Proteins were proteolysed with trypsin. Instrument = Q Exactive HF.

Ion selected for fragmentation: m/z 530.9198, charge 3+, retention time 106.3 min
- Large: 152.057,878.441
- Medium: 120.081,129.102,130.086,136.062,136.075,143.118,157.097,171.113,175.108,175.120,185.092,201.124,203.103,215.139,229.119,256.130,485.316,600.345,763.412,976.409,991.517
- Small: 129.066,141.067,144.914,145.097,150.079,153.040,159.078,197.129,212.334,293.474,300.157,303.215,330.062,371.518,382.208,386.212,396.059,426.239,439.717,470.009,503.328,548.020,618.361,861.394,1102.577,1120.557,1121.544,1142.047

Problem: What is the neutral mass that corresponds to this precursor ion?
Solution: Applying (m/z − 1.00728) × 3 yields 1589.738 Da.

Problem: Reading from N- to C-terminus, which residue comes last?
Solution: Arginine, symbol R.

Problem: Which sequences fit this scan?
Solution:
1. TTAVEIDYDS[+79.9663]LKR [99%]

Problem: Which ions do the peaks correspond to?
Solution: 175.120 -> y(1); 303.215 -> y(2); 861.394 -> y(6); 976.409 -> y(7); 203.103 -> b(2); 485.316 -> y(4)-H3PO4; 600.345 -> y(5)-H3PO4; 763.412 -> y(6)-H3PO4; 382.208 -> y(6)-H3PO4 2+; 878.441 -> y(7)-H3PO4; 439.717 -> y(7)-H3PO4 2+; 991.517 -> y(8)-H3PO4; 1120.557 -> y(9)-H3PO4; 185.092 -> b(2)-H2O; 256.130 -> b(3)-H2O; 175.108 -> a(2); 143.118 -> int AV-CO; 171.113 -> int AV; 201.124 -> int VE-CO; 229.119 -> int VE; 300.157 -> int AVE; 136.075 -> immonium Y

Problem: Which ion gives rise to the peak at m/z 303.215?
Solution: The peak at m/z 303.215 comes from y(2), that is, the last 2 residues (KR), charge 1+.

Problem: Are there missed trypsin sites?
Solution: The sequence shows 1: after K12.

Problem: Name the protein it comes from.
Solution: FYN-binding protein 1 (Fyb1, O35601), residues 552 to 564.

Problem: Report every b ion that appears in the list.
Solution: b2.